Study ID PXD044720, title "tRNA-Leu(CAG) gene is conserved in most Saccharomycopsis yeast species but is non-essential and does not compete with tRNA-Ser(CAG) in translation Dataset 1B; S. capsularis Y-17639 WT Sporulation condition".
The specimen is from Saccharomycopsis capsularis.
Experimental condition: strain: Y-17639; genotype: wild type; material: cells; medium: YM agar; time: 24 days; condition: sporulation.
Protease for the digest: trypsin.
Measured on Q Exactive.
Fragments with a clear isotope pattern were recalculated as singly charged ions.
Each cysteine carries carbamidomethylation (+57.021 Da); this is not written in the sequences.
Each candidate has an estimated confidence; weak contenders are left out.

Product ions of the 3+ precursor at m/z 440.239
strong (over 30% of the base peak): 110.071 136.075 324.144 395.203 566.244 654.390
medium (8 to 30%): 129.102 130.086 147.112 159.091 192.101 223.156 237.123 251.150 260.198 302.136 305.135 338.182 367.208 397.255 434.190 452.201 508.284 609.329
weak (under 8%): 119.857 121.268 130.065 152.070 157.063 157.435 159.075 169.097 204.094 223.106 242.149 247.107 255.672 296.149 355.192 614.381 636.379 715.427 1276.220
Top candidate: HWQNVGSLHIK (0.99)
Elemental formula: C60H91N19O15; Matched intensity: 70%; Cleavages seen: 8 of 10; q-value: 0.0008; Order not fixed by the main ion series: H1-W2, G6-S7
Assigned peaks: 110.071 [imm(H)] | 129.102 [y1-H2O] | 130.086 [y1-NH3] | 147.112 [y1] | 159.091 [imm(W)] | 223.156 [int. LH-CO] | 251.150 [int. LH] | 255.672 [y4++] | 260.198 [y2] | 296.149 [a2] | 324.144 [b2] | 338.182 [int. SLH] | 395.203 [int. GSLH] | 397.255 [y3] | 434.190 [b3-H2O] | 452.201 [b3] | 566.244 [b4] | 636.379 [y6-H2O] | 654.390 [y6]